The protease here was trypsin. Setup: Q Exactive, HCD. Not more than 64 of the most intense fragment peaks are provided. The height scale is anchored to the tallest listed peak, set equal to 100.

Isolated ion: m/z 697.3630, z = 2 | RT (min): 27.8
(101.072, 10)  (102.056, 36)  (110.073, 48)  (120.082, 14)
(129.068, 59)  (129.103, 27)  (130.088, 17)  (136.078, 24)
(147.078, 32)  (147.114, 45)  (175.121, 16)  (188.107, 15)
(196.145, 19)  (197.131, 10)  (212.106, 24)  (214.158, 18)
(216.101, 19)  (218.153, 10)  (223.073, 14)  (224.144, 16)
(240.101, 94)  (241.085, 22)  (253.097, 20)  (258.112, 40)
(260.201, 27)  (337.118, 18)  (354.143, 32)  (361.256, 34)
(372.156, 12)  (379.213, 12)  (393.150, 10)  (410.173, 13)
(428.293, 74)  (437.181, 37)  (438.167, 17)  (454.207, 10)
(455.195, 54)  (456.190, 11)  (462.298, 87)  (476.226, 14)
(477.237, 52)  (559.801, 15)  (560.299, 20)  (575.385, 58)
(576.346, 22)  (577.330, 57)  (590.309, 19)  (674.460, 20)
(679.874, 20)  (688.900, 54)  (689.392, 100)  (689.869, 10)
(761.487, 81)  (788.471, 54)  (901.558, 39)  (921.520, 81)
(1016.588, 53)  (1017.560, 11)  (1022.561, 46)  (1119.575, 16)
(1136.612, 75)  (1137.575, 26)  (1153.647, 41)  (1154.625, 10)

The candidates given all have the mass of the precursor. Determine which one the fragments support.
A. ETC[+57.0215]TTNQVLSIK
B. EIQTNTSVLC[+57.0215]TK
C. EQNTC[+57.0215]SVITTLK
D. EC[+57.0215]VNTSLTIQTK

EQNTC[+57.0215]SVITTLK, listed as C.

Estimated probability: 0.99
Fragment ions: imm(Q) 101.072, a1 102.056, y1-H2O 129.103, y1-NH3 130.088, y1 147.114, int. NT-CO 188.107, int. NT 216.101, b2-H2O 240.101, b2-NH3 241.085, b2 258.112, y2 260.201, b3-H2O 354.143, b3 372.156, b4-H2O 455.195, y4 462.298, y10-H2O^2 559.801, y10-NH3^2 560.299, y5 575.385, y6 674.460, y7 761.487, y8 921.520, y9 1022.561, y10 1136.612